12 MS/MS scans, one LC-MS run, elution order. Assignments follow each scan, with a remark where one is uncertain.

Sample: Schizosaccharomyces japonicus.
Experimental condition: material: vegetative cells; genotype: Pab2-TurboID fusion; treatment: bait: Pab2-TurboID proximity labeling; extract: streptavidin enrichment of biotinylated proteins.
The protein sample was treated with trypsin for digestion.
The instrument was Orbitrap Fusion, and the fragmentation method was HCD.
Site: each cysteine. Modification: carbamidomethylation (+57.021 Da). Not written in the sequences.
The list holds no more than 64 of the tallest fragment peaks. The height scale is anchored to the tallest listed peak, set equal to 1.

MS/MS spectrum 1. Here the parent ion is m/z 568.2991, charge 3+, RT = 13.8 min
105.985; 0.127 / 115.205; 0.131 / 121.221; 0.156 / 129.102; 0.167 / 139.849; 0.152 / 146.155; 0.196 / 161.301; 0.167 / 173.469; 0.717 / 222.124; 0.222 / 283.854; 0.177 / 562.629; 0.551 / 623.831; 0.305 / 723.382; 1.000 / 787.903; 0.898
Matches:
#1 KEQAASASTSSNLRPR (possible)
Peaks accounted for:
105.985; 0.127 (unknown) / 115.205; 0.131 (unknown) / 121.221; 0.156 (unknown) / 129.102; 0.167 (unknown) / 139.849; 0.152 (unknown) / 146.155; 0.196 (unknown) / 161.301; 0.167 (unknown) / 173.469; 0.717 (unknown) / 222.124; 0.222 (unknown) / 283.854; 0.177 (unknown) / 562.629; 0.551 (p-NH3³⁺) / 623.831; 0.305 (y12²⁺) / 723.382; 1.000 (y14²⁺) / 787.903; 0.898 (y15²⁺)

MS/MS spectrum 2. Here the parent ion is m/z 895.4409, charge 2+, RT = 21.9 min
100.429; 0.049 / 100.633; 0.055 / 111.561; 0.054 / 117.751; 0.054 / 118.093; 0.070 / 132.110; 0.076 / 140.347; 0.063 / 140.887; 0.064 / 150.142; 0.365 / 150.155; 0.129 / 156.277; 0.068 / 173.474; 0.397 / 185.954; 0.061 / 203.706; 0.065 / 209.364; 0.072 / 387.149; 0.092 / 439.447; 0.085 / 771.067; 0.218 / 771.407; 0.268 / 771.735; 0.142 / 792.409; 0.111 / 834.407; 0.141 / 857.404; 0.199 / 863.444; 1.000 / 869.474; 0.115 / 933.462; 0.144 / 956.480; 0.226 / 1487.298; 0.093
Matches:
#1 GRQEATVDVPSQEM(+15.99)VK (possible)
Peaks accounted for:
100.429; 0.049 (unknown) / 100.633; 0.055 (unknown) / 111.561; 0.054 (unknown) / 117.751; 0.054 (unknown) / 118.093; 0.070 (unknown) / 132.110; 0.076 (unknown) / 140.347; 0.063 (unknown) / 140.887; 0.064 (unknown) / 150.142; 0.365 (unknown) / 150.155; 0.129 (unknown) / 156.277; 0.068 (unknown) / 173.474; 0.397 (unknown) / 185.954; 0.061 (unknown) / 203.706; 0.065 (unknown) / 209.364; 0.072 (unknown) / 387.149; 0.092 (unknown) / 439.447; 0.085 (unknown) / 771.067; 0.218 (unknown) / 771.407; 0.268 (unknown) / 771.735; 0.142 (unknown) / 792.409; 0.111 (unknown) / 834.407; 0.141 (y7) / 857.404; 0.199 (b8) / 863.444; 1.000 (p-CH4SO²⁺) / 869.474; 0.115 (y8-CH4SO) / 933.462; 0.144 (y8) / 956.480; 0.226 (b9) / 1487.298; 0.093 (unknown)

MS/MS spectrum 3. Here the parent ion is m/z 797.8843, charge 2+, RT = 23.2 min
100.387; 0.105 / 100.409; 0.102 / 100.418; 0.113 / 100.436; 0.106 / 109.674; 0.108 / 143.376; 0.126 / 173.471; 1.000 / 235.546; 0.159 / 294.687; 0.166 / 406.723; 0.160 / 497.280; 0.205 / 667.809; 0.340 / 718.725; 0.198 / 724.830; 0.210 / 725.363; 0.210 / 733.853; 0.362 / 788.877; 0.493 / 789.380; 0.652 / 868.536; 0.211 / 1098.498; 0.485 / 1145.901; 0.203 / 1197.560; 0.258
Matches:
#1 EGVRPEWEDVHNK (likely)
Peaks accounted for:
100.387; 0.105 (unknown) / 100.409; 0.102 (unknown) / 100.418; 0.113 (unknown) / 100.436; 0.106 (unknown) / 109.674; 0.108 (unknown) / 143.376; 0.126 (unknown) / 173.471; 1.000 (unknown) / 235.546; 0.159 (unknown) / 294.687; 0.166 (unknown) / 406.723; 0.160 (unknown) / 497.280; 0.205 (y4) / 667.809; 0.340 (b11²⁺) / 718.725; 0.198 (unknown) / 724.830; 0.210 (b12²⁺) / 725.363; 0.210 (unknown) / 733.853; 0.362 (unknown) / 788.877; 0.493 (p-H2O²⁺) / 789.380; 0.652 (p-NH3²⁺) / 868.536; 0.211 (unknown) / 1098.498; 0.485 (b9) / 1145.901; 0.203 (unknown) / 1197.560; 0.258 (b10)

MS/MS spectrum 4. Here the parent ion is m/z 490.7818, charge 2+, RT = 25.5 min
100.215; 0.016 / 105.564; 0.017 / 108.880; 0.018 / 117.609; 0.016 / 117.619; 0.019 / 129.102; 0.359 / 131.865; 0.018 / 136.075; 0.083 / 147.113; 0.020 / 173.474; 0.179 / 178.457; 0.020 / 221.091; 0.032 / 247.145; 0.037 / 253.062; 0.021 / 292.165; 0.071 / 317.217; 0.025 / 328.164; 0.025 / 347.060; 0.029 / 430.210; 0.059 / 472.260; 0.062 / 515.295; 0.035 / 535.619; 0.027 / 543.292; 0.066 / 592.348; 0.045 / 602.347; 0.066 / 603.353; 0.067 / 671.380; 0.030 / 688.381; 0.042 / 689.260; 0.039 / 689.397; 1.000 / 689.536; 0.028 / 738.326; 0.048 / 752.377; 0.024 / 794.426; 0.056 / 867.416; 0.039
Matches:
#1 YKPFQGIK (possible)
Peaks accounted for:
100.215; 0.016 (unknown) / 105.564; 0.017 (unknown) / 108.880; 0.018 (unknown) / 117.609; 0.016 (unknown) / 117.619; 0.019 (unknown) / 129.102; 0.359 (y1-H2O) / 131.865; 0.018 (unknown) / 136.075; 0.083 (imm(Y)) / 147.113; 0.020 (y1) / 173.474; 0.179 (unknown) / 178.457; 0.020 (unknown) / 221.091; 0.032 (unknown) / 247.145; 0.037 (unknown) / 253.062; 0.021 (unknown) / 292.165; 0.071 (b2) / 317.217; 0.025 (y3) / 328.164; 0.025 (unknown) / 347.060; 0.029 (unknown) / 430.210; 0.059 (int(PFQG)) / 472.260; 0.062 (unknown) / 515.295; 0.035 (unknown) / 535.619; 0.027 (unknown) / 543.292; 0.066 (int(PFQGI)) / 592.348; 0.045 (y5) / 602.347; 0.066 (unknown) / 603.353; 0.067 (unknown) / 671.380; 0.030 (unknown) / 688.381; 0.042 (unknown) / 689.260; 0.039 (unknown) / 689.397; 1.000 (y6) / 689.536; 0.028 (unknown) / 738.326; 0.048 (unknown) / 752.377; 0.024 (unknown) / 794.426; 0.056 (unknown) / 867.416; 0.039 (unknown)

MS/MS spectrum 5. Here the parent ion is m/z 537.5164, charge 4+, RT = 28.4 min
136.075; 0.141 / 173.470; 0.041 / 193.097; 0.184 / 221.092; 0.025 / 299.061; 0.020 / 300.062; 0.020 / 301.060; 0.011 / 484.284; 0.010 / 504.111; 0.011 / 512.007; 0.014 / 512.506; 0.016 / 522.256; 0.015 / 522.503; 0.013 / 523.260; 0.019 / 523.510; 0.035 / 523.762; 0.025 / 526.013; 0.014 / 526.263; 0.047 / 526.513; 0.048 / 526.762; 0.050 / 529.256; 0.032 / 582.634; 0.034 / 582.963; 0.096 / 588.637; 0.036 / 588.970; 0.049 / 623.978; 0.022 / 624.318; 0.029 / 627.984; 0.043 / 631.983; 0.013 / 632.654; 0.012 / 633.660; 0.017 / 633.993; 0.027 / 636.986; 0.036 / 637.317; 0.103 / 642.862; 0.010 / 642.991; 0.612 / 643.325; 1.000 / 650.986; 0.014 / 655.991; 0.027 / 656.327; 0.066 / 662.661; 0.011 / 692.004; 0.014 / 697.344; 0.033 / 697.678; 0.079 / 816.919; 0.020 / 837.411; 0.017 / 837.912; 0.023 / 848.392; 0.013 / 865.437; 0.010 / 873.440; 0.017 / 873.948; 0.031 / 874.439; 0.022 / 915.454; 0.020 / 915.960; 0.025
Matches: not identified

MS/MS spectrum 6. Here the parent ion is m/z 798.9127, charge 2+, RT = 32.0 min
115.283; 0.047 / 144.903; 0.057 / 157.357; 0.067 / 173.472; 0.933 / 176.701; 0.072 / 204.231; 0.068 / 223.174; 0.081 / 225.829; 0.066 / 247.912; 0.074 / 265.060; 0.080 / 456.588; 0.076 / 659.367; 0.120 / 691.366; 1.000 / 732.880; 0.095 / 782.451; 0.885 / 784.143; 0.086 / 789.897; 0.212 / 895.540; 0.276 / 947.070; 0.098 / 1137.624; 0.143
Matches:
#1 GGTPM(+15.99)GGQLPTGPAAIR (probable)
Modified residues: oxidation on M5
Error: +1.2 ppm
Peaks accounted for:
115.283; 0.047 (unknown) / 144.903; 0.057 (unknown) / 157.357; 0.067 (unknown) / 173.472; 0.933 (unknown) / 176.701; 0.072 (unknown) / 204.231; 0.068 (unknown) / 223.174; 0.081 (unknown) / 225.829; 0.066 (unknown) / 247.912; 0.074 (unknown) / 265.060; 0.080 (unknown) / 456.588; 0.076 (unknown) / 659.367; 0.120 (y14-CH4SO²⁺) / 691.366; 1.000 (y14²⁺) / 732.880; 0.095 (y15-H2O²⁺) / 782.451; 0.885 (y8) / 784.143; 0.086 (unknown) / 789.897; 0.212 (p-H2O²⁺) / 895.540; 0.276 (y9) / 947.070; 0.098 (unknown) / 1137.624; 0.143 (y12)

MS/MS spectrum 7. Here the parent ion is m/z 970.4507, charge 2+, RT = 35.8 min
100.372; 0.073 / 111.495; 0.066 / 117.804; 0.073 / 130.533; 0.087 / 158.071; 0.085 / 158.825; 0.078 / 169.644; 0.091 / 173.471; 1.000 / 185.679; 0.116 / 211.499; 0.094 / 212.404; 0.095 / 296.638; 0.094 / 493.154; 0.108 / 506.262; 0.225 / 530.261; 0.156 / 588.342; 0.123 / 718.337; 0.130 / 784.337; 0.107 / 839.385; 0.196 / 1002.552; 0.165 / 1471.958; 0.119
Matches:
#1 YVKDPDFEDLSTPEER (probable)
Modified residues: none
Error: +1.1 ppm
Peaks accounted for:
100.372; 0.073 (unknown) / 111.495; 0.066 (unknown) / 117.804; 0.073 (unknown) / 130.533; 0.087 (unknown) / 158.071; 0.085 (unknown) / 158.825; 0.078 (unknown) / 169.644; 0.091 (unknown) / 173.471; 1.000 (unknown) / 185.679; 0.116 (unknown) / 211.499; 0.094 (unknown) / 212.404; 0.095 (unknown) / 296.638; 0.094 (unknown) / 493.154; 0.108 (unknown) / 506.262; 0.225 (b4) / 530.261; 0.156 (y4) / 588.342; 0.123 (unknown) / 718.337; 0.130 (b6) / 784.337; 0.107 (unknown) / 839.385; 0.196 (y14²⁺) / 1002.552; 0.165 (unknown) / 1471.958; 0.119 (unknown)

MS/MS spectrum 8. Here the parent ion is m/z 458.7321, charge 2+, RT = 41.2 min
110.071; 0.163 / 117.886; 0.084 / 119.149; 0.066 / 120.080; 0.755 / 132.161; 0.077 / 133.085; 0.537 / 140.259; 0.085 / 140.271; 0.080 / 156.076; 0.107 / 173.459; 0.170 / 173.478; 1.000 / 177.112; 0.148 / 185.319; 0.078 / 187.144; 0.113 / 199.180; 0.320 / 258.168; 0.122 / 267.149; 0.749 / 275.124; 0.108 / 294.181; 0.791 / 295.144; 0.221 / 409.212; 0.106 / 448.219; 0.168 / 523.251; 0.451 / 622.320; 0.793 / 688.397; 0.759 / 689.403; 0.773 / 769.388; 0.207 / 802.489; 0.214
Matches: no reliable match

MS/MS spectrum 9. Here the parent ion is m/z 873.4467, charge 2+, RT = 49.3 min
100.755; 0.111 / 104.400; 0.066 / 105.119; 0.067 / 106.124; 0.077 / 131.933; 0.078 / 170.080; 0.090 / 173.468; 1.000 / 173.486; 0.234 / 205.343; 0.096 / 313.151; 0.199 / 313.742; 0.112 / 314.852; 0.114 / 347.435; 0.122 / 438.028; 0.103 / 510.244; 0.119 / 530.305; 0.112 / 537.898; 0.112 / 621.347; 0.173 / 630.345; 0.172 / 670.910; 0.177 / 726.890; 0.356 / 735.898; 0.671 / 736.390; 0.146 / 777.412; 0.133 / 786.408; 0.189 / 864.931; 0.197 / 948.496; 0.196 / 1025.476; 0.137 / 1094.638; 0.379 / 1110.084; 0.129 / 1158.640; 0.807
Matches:
#1 SSTPNTPLSAIM(+15.99)AGLNR (probable)
Modified residues: oxidation on M12
Error: +0.6 ppm
Peaks accounted for:
100.755; 0.111 (unknown) / 104.400; 0.066 (unknown) / 105.119; 0.067 (unknown) / 106.124; 0.077 (unknown) / 131.933; 0.078 (unknown) / 170.080; 0.090 (unknown) / 173.468; 1.000 (unknown) / 173.486; 0.234 (unknown) / 205.343; 0.096 (unknown) / 313.151; 0.199 (int(TPN)) / 313.742; 0.112 (unknown) / 314.852; 0.114 (unknown) / 347.435; 0.122 (unknown) / 438.028; 0.103 (unknown) / 510.244; 0.119 (unknown) / 530.305; 0.112 (y5) / 537.898; 0.112 (unknown) / 621.347; 0.173 (y12-H2O²⁺) / 630.345; 0.172 (y12²⁺) / 670.910; 0.177 (unknown) / 726.890; 0.356 (y14-H2O²⁺) / 735.898; 0.671 (y14²⁺) / 736.390; 0.146 (unknown) / 777.412; 0.133 (y15-H2O²⁺) / 786.408; 0.189 (y15²⁺) / 864.931; 0.197 (p-NH3²⁺) / 948.496; 0.196 (y9) / 1025.476; 0.137 (unknown) / 1094.638; 0.379 (y11-CH4SO) / 1110.084; 0.129 (unknown) / 1158.640; 0.807 (y11)

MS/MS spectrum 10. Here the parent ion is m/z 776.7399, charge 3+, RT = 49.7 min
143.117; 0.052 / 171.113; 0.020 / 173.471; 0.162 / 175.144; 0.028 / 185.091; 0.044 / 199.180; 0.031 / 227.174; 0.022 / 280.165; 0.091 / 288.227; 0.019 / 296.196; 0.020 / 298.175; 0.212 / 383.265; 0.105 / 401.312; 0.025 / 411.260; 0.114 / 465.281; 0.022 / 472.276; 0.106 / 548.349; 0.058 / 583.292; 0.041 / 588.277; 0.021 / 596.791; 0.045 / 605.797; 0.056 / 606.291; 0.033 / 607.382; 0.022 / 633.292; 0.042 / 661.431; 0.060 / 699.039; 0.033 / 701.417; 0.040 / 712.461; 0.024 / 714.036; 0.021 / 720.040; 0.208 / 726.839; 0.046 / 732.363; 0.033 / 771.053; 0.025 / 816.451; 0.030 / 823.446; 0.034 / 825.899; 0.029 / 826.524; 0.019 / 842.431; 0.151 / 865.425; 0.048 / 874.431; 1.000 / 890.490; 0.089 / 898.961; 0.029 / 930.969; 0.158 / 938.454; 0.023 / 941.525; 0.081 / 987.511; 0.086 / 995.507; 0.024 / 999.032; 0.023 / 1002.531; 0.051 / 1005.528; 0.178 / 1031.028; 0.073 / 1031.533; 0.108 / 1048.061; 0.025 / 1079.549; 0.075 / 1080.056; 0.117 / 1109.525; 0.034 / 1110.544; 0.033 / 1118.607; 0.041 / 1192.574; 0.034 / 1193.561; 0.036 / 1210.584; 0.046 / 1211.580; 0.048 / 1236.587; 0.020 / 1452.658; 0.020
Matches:
#1 VASPLLHLLAEKTQM(+15.99)TMSGER (unlikely)
#2 VASPLLHLLAEKTQMTM(+15.99)SGER (unlikely)
Peaks accounted for under the best match:
143.117; 0.052 (a2) / 171.113; 0.020 (b2) / 173.471; 0.162 (unknown) / 175.144; 0.028 (unknown) / 185.091; 0.044 (unknown) / 199.180; 0.031 (unknown) / 227.174; 0.022 (unknown) / 280.165; 0.091 (int(SPL-H2O)) / 288.227; 0.019 (unknown) / 296.196; 0.020 (unknown) / 298.175; 0.212 (int(SPL)) / 383.265; 0.105 (unknown) / 401.312; 0.025 (unknown) / 411.260; 0.114 (int(SPLL)) / 465.281; 0.022 (unknown) / 472.276; 0.106 (unknown) / 548.349; 0.058 (unknown) / 583.292; 0.041 (unknown) / 588.277; 0.021 (unknown) / 596.791; 0.045 (unknown) / 605.797; 0.056 (unknown) / 606.291; 0.033 (unknown) / 607.382; 0.022 (unknown) / 633.292; 0.042 (unknown) / 661.431; 0.060 (unknown) / 699.039; 0.033 (unknown) / 701.417; 0.040 (unknown) / 712.461; 0.024 (unknown) / 714.036; 0.021 (unknown) / 720.040; 0.208 (y19³⁺) / 726.839; 0.046 (unknown) / 732.363; 0.033 (unknown) / 771.053; 0.025 (unknown) / 816.451; 0.030 (b15-NH3²⁺) / 823.446; 0.034 (unknown) / 825.899; 0.029 (unknown) / 826.524; 0.019 (unknown) / 842.431; 0.151 (y15-CH4SO²⁺) / 865.425; 0.048 (y15-H2O²⁺) / 874.431; 1.000 (y15²⁺) / 890.490; 0.089 (unknown) / 898.961; 0.029 (unknown) / 930.969; 0.158 (y16²⁺) / 938.454; 0.023 (unknown) / 941.525; 0.081 (unknown) / 987.511; 0.086 (y17²⁺) / 995.507; 0.024 (unknown) / 999.032; 0.023 (unknown) / 1002.531; 0.051 (unknown) / 1005.528; 0.178 (unknown) / 1031.028; 0.073 (unknown) / 1031.533; 0.108 (unknown) / 1048.061; 0.025 (unknown) / 1079.549; 0.075 (y19²⁺) / 1080.056; 0.117 (y19²⁺ 13C) / 1109.525; 0.034 (unknown) / 1110.544; 0.033 (unknown) / 1118.607; 0.041 (unknown) / 1192.574; 0.034 (unknown) / 1193.561; 0.036 (unknown) / 1210.584; 0.046 (unknown) / 1211.580; 0.048 (unknown) / 1236.587; 0.020 (unknown) / 1452.658; 0.020 (unknown)

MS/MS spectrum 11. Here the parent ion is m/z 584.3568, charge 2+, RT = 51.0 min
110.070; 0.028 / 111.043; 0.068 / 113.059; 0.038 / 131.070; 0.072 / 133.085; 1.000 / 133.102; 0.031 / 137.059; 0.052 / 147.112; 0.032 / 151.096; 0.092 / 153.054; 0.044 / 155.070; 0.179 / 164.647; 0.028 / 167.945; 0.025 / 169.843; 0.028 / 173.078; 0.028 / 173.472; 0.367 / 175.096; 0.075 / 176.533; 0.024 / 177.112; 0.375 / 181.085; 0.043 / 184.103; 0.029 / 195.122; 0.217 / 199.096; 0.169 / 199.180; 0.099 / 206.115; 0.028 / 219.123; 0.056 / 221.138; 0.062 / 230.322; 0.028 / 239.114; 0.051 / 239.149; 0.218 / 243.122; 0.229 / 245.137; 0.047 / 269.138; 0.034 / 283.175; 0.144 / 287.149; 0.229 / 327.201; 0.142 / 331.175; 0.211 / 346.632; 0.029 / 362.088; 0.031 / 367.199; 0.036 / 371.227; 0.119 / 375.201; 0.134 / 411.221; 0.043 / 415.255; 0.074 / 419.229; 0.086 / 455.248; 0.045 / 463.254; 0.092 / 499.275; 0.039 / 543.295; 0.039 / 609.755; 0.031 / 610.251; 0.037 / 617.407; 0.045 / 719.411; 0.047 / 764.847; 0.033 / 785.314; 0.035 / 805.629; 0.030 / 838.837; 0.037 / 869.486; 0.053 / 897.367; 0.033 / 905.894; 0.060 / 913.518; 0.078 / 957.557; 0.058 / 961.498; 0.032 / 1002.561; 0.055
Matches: no confident match

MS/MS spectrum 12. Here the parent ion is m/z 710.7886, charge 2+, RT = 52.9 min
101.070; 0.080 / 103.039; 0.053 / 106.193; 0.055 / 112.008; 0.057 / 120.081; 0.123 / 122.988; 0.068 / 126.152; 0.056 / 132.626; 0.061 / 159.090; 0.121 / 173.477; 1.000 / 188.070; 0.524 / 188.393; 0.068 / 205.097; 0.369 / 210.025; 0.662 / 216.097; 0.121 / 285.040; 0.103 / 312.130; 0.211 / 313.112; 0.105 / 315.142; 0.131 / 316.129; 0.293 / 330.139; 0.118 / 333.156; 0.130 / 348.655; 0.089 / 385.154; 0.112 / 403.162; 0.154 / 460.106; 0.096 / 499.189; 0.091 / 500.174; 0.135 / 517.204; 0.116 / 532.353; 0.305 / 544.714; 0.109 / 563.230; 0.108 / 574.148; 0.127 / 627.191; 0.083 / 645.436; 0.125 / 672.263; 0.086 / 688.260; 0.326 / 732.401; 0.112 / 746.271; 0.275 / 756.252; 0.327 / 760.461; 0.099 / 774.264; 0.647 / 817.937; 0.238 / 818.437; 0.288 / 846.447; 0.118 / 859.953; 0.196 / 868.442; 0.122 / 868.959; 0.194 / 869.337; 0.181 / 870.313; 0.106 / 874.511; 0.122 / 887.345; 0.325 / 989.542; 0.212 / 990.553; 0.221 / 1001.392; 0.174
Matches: no reliable match